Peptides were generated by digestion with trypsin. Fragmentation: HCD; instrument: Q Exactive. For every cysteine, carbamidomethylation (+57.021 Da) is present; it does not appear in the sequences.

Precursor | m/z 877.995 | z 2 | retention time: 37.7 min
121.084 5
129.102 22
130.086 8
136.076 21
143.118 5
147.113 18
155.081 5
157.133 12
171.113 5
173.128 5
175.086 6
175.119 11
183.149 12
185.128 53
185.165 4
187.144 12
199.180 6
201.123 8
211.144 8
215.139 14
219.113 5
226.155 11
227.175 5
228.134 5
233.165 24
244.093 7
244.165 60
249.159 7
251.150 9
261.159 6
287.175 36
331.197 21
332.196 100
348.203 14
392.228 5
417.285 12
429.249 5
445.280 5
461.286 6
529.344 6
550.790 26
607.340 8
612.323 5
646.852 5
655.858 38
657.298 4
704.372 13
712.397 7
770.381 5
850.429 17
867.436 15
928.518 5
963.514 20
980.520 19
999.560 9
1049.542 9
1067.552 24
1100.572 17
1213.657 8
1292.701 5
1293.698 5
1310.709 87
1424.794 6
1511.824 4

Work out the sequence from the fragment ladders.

The precursor m/z of 877.995 at charge 2+ translates to a neutral mass of 1753.975 Da.

Beginning at water plus a proton (19.018), read the y ions from the C-terminus:
y1 147.113: +128.095 = K
y2 244.165: +97.052 = P
y3 331.197: +87.032 = S
y5 607.340: +276.143 = a gap that may be L/I + Y (this step gives no order)
y7 850.429: +243.089 = a gap that may be D + Q, or E + N, or G + W (this step gives no order)
y8 963.514: +113.085 = L/I
y9 1100.572: +137.058 = H
y10 1213.657: +113.085 = L/I
y11 1310.709: +97.052 = P
From the end of the y ladder to the whole peptide (MH+): 444.27 = a stretch that the mass alone does not identify

Beginning at a proton (1.007), read the b ions from the N-terminus:
b2 185.128: +184.121 = a gap that may be A + L/I (this step gives no order)
b3 332.196: +147.068 = F
b4 445.280: +113.084 = L/I
b? 1424.794: +979.514 = a stretch that the mass alone does not identify
b? 1511.824: +87.030 = S
Delta mass, final b ion to full peptide (MH+ minus water): 225.15 = a gap that may be K + P (this step gives no order)

Together the steps give [184.121]FLPLHL[243.089][276.143]SPK, with each open stretch written as its mass. Read L as L or I.

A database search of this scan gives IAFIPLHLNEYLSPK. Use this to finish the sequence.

184.121 Da is IA, whose residues add up to 184.121.
243.089 Da is NE, whose residues add up to 243.086.
276.143 Da is YL, whose residues add up to 276.147.
Peptide mass: 1753.977 Da (calculated).

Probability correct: 0.99
Annotation: y1-H2O 129.102, y1-NH3 130.086, imm. Y 136.076, y1 147.113, a2 157.133, internal-LS-CO 173.128, internal-IP-CO 183.149, b2 185.128, internal-LS 201.123, internal-IP 211.144, internal-AF 219.113, y2-H2O 226.155, internal-LN 228.134, internal-FI-CO 233.165, internal-NE 244.093, y2 244.165, internal-LH 251.150, internal-FI 261.159, y3 331.197, b3 332.196, internal-PLH 348.203, a4 417.285, internal-AFIP 429.249, b4 445.280, internal-IPLH 461.286, y9^2 550.790, y5 607.340, y11-H2O^2 646.852, y11^2 655.858, internal-PLHLNE 704.372, y12^2 712.397, y7 850.429, y8 963.514, y9 1100.572, y10 1213.657, y11-H2O 1292.701, b11-H2O 1293.698, y11 1310.709, b12 1424.794, b13 1511.824